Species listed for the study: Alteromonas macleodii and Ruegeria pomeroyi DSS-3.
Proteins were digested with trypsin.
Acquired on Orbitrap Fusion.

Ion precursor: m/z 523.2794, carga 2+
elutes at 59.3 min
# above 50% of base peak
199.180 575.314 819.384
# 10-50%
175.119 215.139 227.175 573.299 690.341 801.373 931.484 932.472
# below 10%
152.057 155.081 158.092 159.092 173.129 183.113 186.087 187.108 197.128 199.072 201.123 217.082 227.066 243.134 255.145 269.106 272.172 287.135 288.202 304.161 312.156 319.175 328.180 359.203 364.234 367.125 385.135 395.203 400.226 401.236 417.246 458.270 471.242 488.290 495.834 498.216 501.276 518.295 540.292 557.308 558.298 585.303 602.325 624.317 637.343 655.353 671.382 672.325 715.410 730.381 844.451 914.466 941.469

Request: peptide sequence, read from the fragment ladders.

Given a precursor m/z of 523.2794 and a charge of 2+, the neutral mass equals 1044.544 Da.

Series: y; read from: C-terminus; start: water plus a proton (19.018):
y1 175.119: +156.101 = R
y2 304.161: +129.042 = E
y3 417.246: +113.085 = L/I
y4 518.295: +101.049 = T
y5 575.314: +57.019 = G
y6 690.341: +115.027 = D
y7 819.384: +129.043 = E
y8 932.472: +113.088 = L/I
Taking the last y ion from MH+ leaves 113.08 = L/I

b ions in order from the N-terminus, measured from a proton (1.007):
b2 227.175: +226.168 = perhaps L/I + L/I
b4 471.242: +244.067 = perhaps D + E (order unknown)

Match = LLEDGTLER, mass (calc.) = 1044.545 Da. Note that the steps do not separate L from I.

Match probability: 99%
Peak identities: 819.38 y_7, 199.18 a_2, 575.31 y_5, 690.34 y_6, 932.47 y_8, 175.12 y_1, 227.18 b_2, 801.37 y_7-18, 215.14 int. TL, 417.25 y_3, 243.13 int. LE, 304.16 y_2, 158.09 y_1-17, 287.14 y_2-17, 518.30 y_4, 197.13 int. TL-18, 557.31 y_5-18, 914.47 y_8-18, 672.33 y_6-18, 471.24 b_4